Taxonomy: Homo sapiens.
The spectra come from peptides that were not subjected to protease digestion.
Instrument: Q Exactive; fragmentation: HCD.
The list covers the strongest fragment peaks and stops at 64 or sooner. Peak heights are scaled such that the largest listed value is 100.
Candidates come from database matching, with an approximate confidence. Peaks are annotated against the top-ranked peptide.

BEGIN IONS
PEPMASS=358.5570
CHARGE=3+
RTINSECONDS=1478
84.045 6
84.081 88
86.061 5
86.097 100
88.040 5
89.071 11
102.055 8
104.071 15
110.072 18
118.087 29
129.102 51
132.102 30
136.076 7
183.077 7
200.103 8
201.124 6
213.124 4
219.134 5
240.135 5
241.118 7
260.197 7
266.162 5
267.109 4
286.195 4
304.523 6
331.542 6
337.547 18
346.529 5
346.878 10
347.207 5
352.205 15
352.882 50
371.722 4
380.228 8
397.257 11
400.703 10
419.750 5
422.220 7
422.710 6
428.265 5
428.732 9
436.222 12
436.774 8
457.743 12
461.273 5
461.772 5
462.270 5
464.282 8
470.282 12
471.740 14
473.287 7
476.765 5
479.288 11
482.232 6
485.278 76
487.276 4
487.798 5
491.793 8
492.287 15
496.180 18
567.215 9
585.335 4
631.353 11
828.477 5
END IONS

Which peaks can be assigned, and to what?
m/z 118.087: y1
m/z 219.134: y2
m/z 473.287: y8^2+
m/z 371.722: b6^2+
m/z 428.265: b7^2+
m/z 201.124: y2-18
m/z 286.195: y5-17^2+
m/z 464.282: y8-18^2+
m/z 240.135: b2-18
m/z 241.118: b2-17
m/z 419.750: b7-17^2+
m/z 470.282: b8-17^2+
m/z 352.882: precursor-17^3+
m/z 84.045: E-18 immonium
m/z 84.081: K-17 immonium
m/z 86.097: L/I immonium
m/z 102.055: E immonium

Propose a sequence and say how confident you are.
{"KEVEKKLTV": 0.99}